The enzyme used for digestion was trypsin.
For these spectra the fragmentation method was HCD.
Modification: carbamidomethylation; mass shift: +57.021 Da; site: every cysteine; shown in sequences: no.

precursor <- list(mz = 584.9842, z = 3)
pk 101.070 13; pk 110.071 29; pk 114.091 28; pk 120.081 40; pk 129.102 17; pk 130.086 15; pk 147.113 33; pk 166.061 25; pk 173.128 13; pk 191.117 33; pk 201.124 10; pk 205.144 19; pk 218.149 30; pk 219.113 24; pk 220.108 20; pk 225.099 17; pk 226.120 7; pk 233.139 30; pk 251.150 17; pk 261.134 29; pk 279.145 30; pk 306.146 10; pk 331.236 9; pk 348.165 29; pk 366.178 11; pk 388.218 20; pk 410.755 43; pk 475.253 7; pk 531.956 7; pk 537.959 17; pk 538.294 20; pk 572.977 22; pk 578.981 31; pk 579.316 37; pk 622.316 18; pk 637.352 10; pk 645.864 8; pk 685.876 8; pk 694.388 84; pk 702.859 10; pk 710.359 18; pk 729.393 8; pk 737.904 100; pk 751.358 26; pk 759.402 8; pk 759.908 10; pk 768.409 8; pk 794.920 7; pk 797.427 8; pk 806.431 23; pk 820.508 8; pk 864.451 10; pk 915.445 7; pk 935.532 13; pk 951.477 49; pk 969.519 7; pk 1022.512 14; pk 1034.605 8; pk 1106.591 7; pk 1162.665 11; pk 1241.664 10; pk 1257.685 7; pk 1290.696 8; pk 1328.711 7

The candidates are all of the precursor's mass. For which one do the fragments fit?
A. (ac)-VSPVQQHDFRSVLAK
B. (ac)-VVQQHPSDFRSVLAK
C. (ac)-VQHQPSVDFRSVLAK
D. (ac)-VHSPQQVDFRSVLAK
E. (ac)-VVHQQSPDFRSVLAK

Selected: D, (ac)-VHSPQQVDFRSVLAK. The counts of b and y ions that match are 9 for A, 8 for B, 9 for C, 16 for D and 8 for E.

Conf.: 99%
Assigned peaks: 147.113 y1; 218.149 y2; 331.236 y3; 820.508 y7; 410.755 y7++; 935.532 y8; 1034.605 y9; 1162.665 y10; 1290.696 y11; 645.864 y11++; 694.388 y12++; 737.904 y13++; 806.431 y14++; 537.959 y14+++; 279.145 b2; 366.178 b3; 768.409 b13++; 129.102 y1-H2O; 130.086 y1-NH3; 201.124 y2-NH3; 637.352 y11-NH3++; 685.876 y12-NH3++; 729.393 y13-NH3++; 797.427 y14-H2O++; 261.134 b2-H2O; 348.165 b3-H2O; 915.445 b8-H2O; 702.859 b12-H2O++; 759.402 b13-H2O++; 794.920 b14-H2O++; 114.091 a1; 251.150 a2; 578.981 precursor-H2O+++; 579.316 precursor-NH3+++; 225.099 internal HS; 226.120 internal PQ; 101.070 Q immonium; 110.071 H immonium; 120.081 F immonium; 538.294 y14+++ isotope; 759.908 b13-H2O++ isotope